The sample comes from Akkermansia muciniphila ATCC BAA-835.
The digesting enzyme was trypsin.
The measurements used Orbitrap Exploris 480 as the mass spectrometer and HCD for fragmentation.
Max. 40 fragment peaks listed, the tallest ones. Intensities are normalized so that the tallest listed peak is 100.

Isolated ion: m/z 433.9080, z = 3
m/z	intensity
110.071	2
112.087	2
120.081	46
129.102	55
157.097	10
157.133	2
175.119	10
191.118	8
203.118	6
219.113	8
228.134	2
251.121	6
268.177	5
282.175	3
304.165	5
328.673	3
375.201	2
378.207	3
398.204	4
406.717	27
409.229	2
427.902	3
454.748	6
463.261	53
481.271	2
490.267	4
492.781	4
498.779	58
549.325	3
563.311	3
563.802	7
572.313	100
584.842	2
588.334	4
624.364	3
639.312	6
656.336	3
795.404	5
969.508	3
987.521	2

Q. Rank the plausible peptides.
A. GVFALGVGHMRR, probability 99%

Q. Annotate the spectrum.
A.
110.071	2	imm. H
112.087	2	imm. R-NH3
120.081	46	imm. F
129.102	55	a2
157.097	10	b2
157.133	2	none
175.119	10	y1
191.118	8	FA-CO internal
203.118	6	none
219.113	8	FA internal
228.134	2	none
251.121	6	none
268.177	5	none
282.175	3	none
304.165	5	b3
328.673	3	y5^2
375.201	2	b4
378.207	3	y6^2
398.204	4	y7-NH3^2
406.717	27	y7^2
409.229	2	none
427.902	3	p-H2O^3
454.748	6	y8-NH3^2
463.261	53	y8^2
481.271	2	none
490.267	4	y9-NH3^2
492.781	4	none
498.779	58	y9^2
549.325	3	none
563.311	3	none
563.802	7	y10-NH3^2
572.313	100	y10^2
584.842	2	none
588.334	4	none
624.364	3	none
639.312	6	y5-NH3
656.336	3	y5
795.404	5	y7-NH3
969.508	3	none
987.521	2	none

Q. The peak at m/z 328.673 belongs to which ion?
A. The peak at m/z 328.673 is assigned to y5^2, which represents the last 5 residues (GHMRR), charge 2+.

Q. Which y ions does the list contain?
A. y1, y5, y6, y7, y8, y9 and y10.

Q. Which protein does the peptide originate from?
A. Siroheme decarboxylase (Amuc_0542, B2UP10), residues 155 to 166.

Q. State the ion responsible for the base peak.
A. You are looking at y10^2 at m/z 572.313, which corresponds to the last 10 residues (FALGVGHMRR), charge 2+.